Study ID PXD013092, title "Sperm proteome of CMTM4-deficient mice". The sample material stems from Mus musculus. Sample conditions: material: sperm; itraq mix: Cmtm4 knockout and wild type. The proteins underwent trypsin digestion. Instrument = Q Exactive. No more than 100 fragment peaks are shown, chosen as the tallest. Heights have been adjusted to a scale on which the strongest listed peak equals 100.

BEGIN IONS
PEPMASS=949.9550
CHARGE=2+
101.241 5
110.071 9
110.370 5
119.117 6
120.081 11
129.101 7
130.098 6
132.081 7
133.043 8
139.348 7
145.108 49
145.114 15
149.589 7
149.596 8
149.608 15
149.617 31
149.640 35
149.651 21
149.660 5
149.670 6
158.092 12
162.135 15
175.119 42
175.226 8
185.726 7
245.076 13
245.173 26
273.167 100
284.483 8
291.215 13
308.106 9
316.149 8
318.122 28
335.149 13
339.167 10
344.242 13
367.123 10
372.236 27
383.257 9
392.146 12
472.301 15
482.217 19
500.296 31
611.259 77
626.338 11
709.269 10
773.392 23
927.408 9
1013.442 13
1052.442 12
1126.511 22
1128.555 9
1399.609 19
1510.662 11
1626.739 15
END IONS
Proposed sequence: (itraq4)-QVQGSEISSIDEFC(cam)R
Estimated confidence: very high
Lower-ranked matches: none
Modifications: an iTRAQ 4-plex tag on the N-terminus and carbamidomethylation on C14
Formula: C76[13C]3H127N22[15N]O29S
Mass error: -0.4 ppm
Matched intensity: 67%
Bonds covered: 9 of 14
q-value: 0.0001
Protein's organism: Mus musculus
Observed mass: 1897.895 Da
Residues the ladder does not order: G4-E6, S8-D11
What each peak is: 273.167 b1 | 611.259 y4 | 145.108 intact tag | 175.119 y1 | 500.296 b3 | 318.122 y2-NH3 | 372.236 b2 | 245.173 a1 | 773.392 b6 | 1126.511 y9 | 482.217 y3 | 1399.609 y12 | 472.301 a3 | 1626.739 y14 | 335.149 y2 | 245.076 internal-DE | 344.242 a2 | 1013.442 y8 | 158.092 y1-NH3 | 392.146 internal-DEF | 1510.662 y13-NH3 | 120.081 imm(F) | 626.338 b5-H2O | 308.106 internal-FC(cam) | 316.149 internal-SID | 133.043 imm(C(cam))